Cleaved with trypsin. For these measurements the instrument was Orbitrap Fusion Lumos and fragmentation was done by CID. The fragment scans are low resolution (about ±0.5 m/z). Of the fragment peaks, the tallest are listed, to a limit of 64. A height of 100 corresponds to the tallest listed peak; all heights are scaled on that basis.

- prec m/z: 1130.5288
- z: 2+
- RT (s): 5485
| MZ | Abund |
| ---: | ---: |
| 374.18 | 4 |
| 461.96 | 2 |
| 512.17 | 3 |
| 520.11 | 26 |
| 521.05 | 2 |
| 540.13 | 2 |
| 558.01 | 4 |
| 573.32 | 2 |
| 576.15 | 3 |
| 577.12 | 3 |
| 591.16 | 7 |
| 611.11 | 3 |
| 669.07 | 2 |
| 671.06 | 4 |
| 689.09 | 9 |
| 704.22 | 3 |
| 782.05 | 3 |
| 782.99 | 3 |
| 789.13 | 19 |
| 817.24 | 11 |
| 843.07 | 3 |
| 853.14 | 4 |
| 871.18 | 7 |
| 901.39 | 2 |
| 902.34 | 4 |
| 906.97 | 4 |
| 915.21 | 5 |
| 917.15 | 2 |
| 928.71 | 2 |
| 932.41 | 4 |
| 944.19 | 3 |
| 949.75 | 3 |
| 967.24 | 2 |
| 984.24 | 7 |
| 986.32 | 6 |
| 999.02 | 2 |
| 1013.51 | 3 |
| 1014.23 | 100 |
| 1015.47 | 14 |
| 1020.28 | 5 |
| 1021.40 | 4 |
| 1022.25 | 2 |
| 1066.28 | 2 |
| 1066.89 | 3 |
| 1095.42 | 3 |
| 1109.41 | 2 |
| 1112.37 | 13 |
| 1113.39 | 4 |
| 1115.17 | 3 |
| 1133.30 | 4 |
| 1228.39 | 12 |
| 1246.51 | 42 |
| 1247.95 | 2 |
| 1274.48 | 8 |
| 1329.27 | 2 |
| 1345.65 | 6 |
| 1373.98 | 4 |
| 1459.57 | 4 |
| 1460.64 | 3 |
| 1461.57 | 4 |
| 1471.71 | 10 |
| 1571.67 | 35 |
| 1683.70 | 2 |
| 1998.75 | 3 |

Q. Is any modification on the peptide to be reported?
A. No modification to report.

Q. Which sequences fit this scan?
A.
- AFIDGGGAPEAFIPQPDDAESR	99%

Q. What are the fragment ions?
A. 1014.23: y9; 1246.51: b13; 1571.67: y14; 789.13: y7; 1228.39: b13-H2O; 1471.71: b15; 689.09: b8; 1274.48: y11; 1345.65: y12; 986.32: b11; 915.21: b10; 671.06: b8-H2O; 1133.30: b12; 374.18: y3-NH3; 1998.75: b20; 461.96: y4; 1683.70: b17; 917.15: y8; 1109.41: y10-H2O

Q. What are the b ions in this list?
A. b8, b10, b11, b12, b13, b15, b17 and b20.

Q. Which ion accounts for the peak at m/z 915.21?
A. That peak, m/z 915.21, is b10: the first 10 residues (AFIDGGGAPE), charge 1+.

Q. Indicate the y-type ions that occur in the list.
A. y4, y7, y8, y9, y11, y12 and y14.